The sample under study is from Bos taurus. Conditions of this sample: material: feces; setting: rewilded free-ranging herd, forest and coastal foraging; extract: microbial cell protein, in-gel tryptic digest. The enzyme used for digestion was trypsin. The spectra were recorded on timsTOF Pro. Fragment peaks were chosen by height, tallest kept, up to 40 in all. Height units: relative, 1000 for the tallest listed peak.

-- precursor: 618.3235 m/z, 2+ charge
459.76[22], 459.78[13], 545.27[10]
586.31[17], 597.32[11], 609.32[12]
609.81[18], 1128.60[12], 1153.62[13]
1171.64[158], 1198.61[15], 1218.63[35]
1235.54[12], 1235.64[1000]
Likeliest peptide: TSELRLNM[Oxidation]QK [about even, 60%]; or none of these [about even, 40%]
Observed mass: 1234.632 Da
Ions assigned:
1235.64 → parent
459.76 → y7^2
609.81 → parent-NH3^2
609.32 → parent-H2O^2
545.27 → b9^2